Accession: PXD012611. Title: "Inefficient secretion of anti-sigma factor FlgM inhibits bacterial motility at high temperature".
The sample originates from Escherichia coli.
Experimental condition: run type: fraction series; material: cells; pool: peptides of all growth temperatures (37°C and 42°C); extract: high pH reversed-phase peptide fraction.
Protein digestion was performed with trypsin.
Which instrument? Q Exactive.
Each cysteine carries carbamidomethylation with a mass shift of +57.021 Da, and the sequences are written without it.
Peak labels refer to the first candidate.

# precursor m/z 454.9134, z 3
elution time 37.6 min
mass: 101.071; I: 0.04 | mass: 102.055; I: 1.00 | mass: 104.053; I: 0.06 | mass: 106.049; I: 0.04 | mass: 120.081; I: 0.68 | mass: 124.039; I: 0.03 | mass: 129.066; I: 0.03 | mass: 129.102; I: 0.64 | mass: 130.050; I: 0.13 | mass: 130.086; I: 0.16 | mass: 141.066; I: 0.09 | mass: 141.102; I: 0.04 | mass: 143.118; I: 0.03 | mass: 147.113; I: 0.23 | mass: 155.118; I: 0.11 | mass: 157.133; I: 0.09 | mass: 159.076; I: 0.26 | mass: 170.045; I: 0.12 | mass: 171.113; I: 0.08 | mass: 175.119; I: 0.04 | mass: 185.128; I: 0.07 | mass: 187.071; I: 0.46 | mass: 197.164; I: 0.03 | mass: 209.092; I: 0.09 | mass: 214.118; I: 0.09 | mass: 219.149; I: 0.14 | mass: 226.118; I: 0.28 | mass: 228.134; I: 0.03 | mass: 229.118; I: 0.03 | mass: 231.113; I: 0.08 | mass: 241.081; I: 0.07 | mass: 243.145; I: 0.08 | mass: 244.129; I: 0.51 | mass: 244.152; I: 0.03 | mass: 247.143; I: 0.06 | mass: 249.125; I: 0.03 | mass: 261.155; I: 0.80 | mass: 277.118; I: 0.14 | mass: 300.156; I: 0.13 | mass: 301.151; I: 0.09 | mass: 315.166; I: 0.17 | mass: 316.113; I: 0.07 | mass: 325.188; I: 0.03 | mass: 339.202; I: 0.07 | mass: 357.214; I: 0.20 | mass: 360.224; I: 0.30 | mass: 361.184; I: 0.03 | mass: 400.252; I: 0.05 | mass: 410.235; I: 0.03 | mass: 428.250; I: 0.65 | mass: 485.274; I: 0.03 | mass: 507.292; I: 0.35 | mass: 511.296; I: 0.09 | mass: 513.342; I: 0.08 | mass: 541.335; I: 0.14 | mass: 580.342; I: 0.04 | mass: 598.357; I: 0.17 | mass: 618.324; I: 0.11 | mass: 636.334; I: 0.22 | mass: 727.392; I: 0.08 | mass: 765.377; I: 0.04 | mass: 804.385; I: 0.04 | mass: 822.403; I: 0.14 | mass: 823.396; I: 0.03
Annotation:
- y1, 147.113
- y2, 261.155
- y3, 360.224
- y4, 507.292
- y5, 636.334
- y6, 765.377
- y7, 822.403
- b2, 244.129
- b3, 357.214
- b4, 428.250
- b5, 541.335
- b6, 598.357
- b7, 727.392
- y1-H2O, 129.102
- y1-NH3, 130.086
- y2-H2O, 243.145
- y5-H2O, 618.324
- y7-H2O, 804.385
- b2-H2O, 226.118
- b3-H2O, 339.202
- b4-H2O, 410.235
- b6-H2O, 580.342
- a5, 513.342
- int LG-CO, 143.118
- int IA-CO, 157.133
- int GE-CO, 159.076
- int LG, 171.113
- int IA, 185.128
- int GE, 187.071
- int VN, 214.118
- int FV-CO, 219.149
- int DI, 229.118
- int FV, 247.143
- int EF-CO, 249.125
- int EF, 277.118
- int DIA, 300.156
- int GEE, 316.113
- int FVN, 361.184
- immonium E, 102.055
- immonium F, 120.081
Matches:
  KDIALGEEFVNK, probability 99%
Formula: C61H99N15O20 | Share of listed intensity explained: 85% | Bond coverage: 10 of 11 | Source protein: Malate dehydrogenase (mdh, P61891) | Residues: 301-312 | Measured neutral mass: 1361.718 Da